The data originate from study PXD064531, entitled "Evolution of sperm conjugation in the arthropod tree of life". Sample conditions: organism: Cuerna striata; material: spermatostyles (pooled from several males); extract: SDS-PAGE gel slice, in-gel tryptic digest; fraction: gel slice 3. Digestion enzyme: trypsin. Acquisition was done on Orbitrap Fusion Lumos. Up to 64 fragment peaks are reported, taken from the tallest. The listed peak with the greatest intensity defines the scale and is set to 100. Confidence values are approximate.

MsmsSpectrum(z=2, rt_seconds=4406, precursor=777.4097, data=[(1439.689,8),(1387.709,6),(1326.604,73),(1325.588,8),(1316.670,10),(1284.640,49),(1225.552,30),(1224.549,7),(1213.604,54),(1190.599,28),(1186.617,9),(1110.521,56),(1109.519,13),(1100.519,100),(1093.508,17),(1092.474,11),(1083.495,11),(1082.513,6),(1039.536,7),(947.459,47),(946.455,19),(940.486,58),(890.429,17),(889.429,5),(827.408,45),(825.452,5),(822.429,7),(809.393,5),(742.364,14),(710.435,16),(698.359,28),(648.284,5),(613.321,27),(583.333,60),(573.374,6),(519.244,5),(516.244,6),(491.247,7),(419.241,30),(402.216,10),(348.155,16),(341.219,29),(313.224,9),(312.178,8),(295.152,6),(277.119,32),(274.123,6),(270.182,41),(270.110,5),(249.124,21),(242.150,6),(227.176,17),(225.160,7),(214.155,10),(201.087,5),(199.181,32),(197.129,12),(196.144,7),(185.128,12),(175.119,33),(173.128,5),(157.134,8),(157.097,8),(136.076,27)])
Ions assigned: 175.119 [y1+], 312.178 [y2+], 583.333 [y5+], 698.359 [y6+], 827.408 [y7+], 940.486 [y8+], 1100.519 [y9+], 1213.604 [y10+], 1284.640 [y11+], 157.097 [b2+], 270.182 [b3+], 341.219 [b4+], 295.152 [y2-NH3+], 809.393 [y7-H2O+], 1082.513 [y9-H2O+], 1083.495 [y9-NH3+], 313.224 [a4+], 157.134 [internal IA-CO], 185.128 [internal IA], 274.123 [internal LC(+57.02)]
Candidate peptides:
1. GVIALC(+57.02)LEDGTIHR, 99%
Modified residues: carbamidomethylation on C6
Elemental formula: C66H112N20O21S
Intensity explained: 45%
Cleavages seen: 10 of 13
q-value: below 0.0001
Protein match: FAD-dependent oxidoreductase 2 FAD-binding domain-containing protein (g.39757, A0A1B6GX47)
Measured neutral mass: 1552.805 Da
Apparently also in the isolation window: ILTDYGFEGHPFR, 2+, precursor 776.38. Ions: 227.176 [b2+], 419.241 [y3+], 613.321 [y5+], 742.364 [y6+], 889.429 [y7+], 946.455 [y8+], 1109.519 [y9+], 1224.549 [y10+], 1325.588 [y11+]